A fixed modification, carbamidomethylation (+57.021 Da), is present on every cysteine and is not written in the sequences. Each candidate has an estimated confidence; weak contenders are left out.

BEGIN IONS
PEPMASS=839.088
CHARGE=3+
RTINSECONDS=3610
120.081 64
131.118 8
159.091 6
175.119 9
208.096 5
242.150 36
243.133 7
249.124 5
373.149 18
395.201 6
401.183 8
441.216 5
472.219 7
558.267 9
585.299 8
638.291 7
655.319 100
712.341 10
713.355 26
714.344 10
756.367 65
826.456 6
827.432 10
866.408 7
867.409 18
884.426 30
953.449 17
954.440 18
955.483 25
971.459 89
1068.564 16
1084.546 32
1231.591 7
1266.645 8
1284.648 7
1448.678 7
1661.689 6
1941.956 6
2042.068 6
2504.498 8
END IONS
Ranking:
#1 LQADWVLEIDTFLSQTPYGYR: very high, 99%
Calculated monoisotopic mass: 2514.2431 Da
Protein match: Glutaminyl-peptide cyclotransferase (QPCT, Q16769)
What each peak is: 175.119 -> y1 +R; 395.201 -> y3 +GY; 558.267 -> y4 +Y; 655.319 -> y5 +P; 756.367 -> y6 +T; 884.426 -> y7 +Q; 971.459 -> y8 +S; 1084.546 -> y9 +L; 242.150 -> b2 +LQ; 713.355 -> b6; 826.456 -> b7 +L; 955.483 -> b8 +E; 1068.564 -> b9 +I; 1284.648 -> b11 +DT; 638.291 -> y5-NH3; 866.408 -> y7-H2O; 867.409 -> y7-NH3; 953.449 -> y8-H2O; 954.440 -> y8-NH3; 1266.645 -> b11-H2O; 243.133 -> int LE; 249.124 -> int TF; 373.149 -> int ADW; 401.183 -> int DWV; 472.219 -> int ADWV; 120.081 -> Imm-F; 159.091 -> Imm-W

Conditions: The origin of the sample is Homo sapiens. The digest was prepared with trypsin. Fragmentation method: HCD.